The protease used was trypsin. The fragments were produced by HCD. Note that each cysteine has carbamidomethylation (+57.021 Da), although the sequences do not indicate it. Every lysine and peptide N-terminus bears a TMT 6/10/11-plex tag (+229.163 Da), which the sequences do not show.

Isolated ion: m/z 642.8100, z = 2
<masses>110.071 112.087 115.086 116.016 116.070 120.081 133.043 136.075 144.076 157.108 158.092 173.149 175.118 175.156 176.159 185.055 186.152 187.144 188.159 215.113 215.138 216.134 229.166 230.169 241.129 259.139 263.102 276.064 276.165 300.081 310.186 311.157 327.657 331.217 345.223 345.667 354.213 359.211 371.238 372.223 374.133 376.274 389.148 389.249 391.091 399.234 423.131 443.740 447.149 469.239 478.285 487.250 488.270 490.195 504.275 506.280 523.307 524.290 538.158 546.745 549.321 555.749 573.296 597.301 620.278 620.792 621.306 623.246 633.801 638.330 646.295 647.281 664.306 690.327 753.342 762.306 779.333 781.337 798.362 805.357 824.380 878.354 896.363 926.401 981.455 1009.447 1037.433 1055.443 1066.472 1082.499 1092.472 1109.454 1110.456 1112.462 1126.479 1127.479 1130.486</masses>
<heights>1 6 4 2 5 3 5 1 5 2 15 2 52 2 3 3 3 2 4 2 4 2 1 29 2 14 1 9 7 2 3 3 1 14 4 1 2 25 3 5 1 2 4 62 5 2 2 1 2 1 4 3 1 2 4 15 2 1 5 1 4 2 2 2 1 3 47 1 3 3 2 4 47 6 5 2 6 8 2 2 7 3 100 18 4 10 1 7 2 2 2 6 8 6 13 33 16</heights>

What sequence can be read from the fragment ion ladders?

In neutral form, the 2+ precursor at m/z 642.8100 has a mass of 1283.605 Da.

y ladder as read from the C-terminus, with water plus a proton (19.018) as the base:
y1 175.118: +156.100 = R
y2 276.165: +101.047 = T
y3 389.249: +113.084 = L/I
y4 504.275: +115.026 = D
y5 664.306: +160.031 = C(+57.02)
y6 779.333: +115.027 = D
y7 926.401: +147.068 = F
Going from the last y ion to the whole peptide (MH+): 358.21 = E with the terminal +229.16

The b ions, taken from the N-terminus, build up from a proton (1.007):
b1 359.211: +358.204 = E with the terminal +229.16
b2 506.280: +147.069 = F
b3 621.306: +115.026 = D
b4 781.337: +160.031 = C(+57.02)
b5 896.363: +115.026 = D
b6 1009.447: +113.084 = L/I
Subtract the last b ion from the whole peptide (MH+, less water): 257.16 = a gap that fits R + T (order open)

The peptide assignment is EFDCDLTR, for which the calculated mass is 1283.602 Da. Caveat: nothing in these steps tells L from I.

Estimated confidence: almost certain
Explained peaks: 175.118: y1+, 276.165: y2+, 389.249: y3+, 504.275: y4+, 664.306: y5+, 779.333: y6+, 926.401: y7+, 359.211: b1+, 506.280: b2+, 621.306: b3+, 781.337: b4+, 896.363: b5+, 1009.447: b6+, 157.108: y1-H2O+, 158.092: y1-NH3+, 259.139: y2-NH3+, 371.238: y3-H2O+, 372.223: y3-NH3+, 487.250: y4-NH3+, 646.295: y5-H2O+, 647.281: y5-NH3+, 762.306: y6-NH3+, 488.270: b2-H2O+, 878.354: b5-H2O+, 331.217: a1+, 478.285: a2+, 753.342: a4+, 981.455: a6+, 633.801: precursor-H2O++, 187.144: int(LT-CO), 215.138: int(LT), 263.102: int(FD), 276.064: int(DC), 389.148: int(CDL), 391.091: int(DCD), 423.131: int(FDC), 490.195: int(CDLT), 538.158: int(FDCD), 112.087: immonium R-NH3, 120.081: immonium F, 133.043: immonium C(cam), 230.169: whole tag